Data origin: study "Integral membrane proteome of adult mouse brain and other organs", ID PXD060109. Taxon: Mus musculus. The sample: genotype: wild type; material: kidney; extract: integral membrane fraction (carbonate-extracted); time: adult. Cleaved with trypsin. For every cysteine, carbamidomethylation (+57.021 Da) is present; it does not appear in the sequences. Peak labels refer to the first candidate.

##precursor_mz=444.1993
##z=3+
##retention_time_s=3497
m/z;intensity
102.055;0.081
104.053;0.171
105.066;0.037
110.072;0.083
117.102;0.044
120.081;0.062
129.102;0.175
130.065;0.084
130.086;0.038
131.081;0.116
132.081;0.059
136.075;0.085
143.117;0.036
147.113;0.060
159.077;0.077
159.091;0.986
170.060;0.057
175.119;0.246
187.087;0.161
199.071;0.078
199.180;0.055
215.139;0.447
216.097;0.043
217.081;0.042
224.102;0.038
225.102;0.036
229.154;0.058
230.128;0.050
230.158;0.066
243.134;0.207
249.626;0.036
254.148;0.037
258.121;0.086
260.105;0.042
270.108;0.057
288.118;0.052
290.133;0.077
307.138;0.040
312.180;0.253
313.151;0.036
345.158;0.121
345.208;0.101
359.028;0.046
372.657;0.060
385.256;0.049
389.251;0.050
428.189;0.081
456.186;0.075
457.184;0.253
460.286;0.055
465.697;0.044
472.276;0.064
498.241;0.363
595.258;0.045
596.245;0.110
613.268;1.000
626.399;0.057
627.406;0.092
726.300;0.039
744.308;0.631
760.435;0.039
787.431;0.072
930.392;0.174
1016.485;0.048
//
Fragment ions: 175.12 y1, 312.18 y2, 498.24 y4, 249.63 y4²⁺, 613.27 y5, 307.14 y5²⁺, 744.31 y6, 372.66 y6²⁺, 930.39 y7, 465.70 y7²⁺, 243.13 b2, 595.26 y5-H2O, 596.25 y5-NH3, 726.30 y6-H2O, 457.18 y7-NH3²⁺, 215.14 a2, 131.08 internal SA-CO, 159.08 internal SA, 199.07 internal ES-H2O, 217.08 internal ES, 230.13 internal AW-CO, 258.12 internal AW, 270.11 internal ESA-H2O, 288.12 internal ESA, 345.16 internal SAW, 102.06 Imm-E, 104.05 Imm-M, 110.07 Imm-H, 159.09 Imm-W
Possible identities:
#1 IESAWMN(deam)GEHR (confidence 0.99)
Modified residues: deamidation on N7 | Monoisotopic mass: 1329.5772 Da | Mass error: -0.8 ppm | Matched intensity: 73% | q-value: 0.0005 | From protein: Low-density lipoprotein receptor-related protein 2 (Lrp2, A2ARV4) | Location: 4212-4222 | Organism: Mus musculus | Observed mass: 1329.576 Da